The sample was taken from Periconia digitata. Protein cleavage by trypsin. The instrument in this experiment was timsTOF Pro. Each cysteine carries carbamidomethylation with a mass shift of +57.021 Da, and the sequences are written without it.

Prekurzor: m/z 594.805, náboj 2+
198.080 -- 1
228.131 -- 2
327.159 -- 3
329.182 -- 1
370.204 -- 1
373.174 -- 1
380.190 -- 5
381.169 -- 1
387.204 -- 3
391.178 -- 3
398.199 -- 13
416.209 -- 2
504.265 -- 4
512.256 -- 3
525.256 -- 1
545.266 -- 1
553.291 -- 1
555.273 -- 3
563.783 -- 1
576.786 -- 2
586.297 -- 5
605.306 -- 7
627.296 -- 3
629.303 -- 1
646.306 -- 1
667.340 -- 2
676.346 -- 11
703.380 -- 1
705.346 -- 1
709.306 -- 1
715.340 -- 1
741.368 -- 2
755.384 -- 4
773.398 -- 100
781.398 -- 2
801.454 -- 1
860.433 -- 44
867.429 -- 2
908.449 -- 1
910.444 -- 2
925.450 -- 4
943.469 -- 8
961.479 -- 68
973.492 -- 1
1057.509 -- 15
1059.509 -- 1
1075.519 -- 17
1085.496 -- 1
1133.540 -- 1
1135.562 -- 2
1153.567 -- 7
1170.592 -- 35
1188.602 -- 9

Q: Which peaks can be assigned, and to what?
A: 228.131 is b2; 329.182 is b3; 373.174 is y3-H2O; 387.204 is y7++; 391.178 is y3; 398.199 is b4-H2O; 416.209 is b4; 504.265 is y4; 586.297 is p-NH3++; 605.306 is y5; 627.296 is internal PATLED; 667.340 is b7-H2O; 676.346 is y6; 755.384 is y7-H2O; 773.398 is y7; 781.398 is b8-NH3; 860.433 is y8; 910.444 is b9-NH3; 943.469 is y9-H2O; 961.479 is y9; 1057.509 is y10-H2O; 1075.519 is y10; 1188.602 is p

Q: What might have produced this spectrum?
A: LNTSPATLEDK
How sure: high
Lower-ranked matches: none

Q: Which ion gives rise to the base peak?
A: m/z 773.398 is labelled y7, which refers to the last 7 residues (PATLEDK), charge 1+.

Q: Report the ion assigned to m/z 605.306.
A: Assignment for m/z 605.306: y5, i.e. the last 5 residues (TLEDK), charge 1+.